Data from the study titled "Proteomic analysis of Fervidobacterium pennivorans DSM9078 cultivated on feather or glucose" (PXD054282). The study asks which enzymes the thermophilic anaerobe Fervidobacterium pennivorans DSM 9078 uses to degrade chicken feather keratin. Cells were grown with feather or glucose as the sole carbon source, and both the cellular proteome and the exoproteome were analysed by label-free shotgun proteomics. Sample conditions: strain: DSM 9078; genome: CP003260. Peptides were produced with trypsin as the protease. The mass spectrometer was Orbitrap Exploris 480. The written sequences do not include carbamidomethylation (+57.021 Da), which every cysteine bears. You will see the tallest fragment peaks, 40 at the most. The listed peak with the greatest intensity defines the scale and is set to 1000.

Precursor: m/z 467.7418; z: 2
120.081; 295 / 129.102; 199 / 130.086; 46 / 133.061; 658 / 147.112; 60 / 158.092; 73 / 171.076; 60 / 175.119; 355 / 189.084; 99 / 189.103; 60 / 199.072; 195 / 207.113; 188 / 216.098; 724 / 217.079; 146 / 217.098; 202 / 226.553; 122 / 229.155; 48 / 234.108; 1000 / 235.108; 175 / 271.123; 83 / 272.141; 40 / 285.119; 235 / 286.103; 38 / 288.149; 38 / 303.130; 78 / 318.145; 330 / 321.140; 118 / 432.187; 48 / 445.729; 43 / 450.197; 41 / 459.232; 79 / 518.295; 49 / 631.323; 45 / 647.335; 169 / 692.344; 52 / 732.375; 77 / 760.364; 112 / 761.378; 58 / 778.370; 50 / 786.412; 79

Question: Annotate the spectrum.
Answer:
175.119,y1 +R
518.295,y4 +LTE
647.335,y5 +E
288.149,b2 +MR
631.323,b5 +ELT
760.364,b6 +E
158.092,y1-17
786.412,y6-17
271.123,b2-17
732.375,a6
459.232,p-17(2+)

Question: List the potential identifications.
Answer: MRELTER, almost certain, 99%

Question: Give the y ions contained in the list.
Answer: y1, y4 and y5.

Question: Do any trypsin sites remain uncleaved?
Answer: 1 altogether: after R2.

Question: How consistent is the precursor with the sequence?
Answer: The m/z should be 467.7424 in theory, so the error is -1.2 ppm.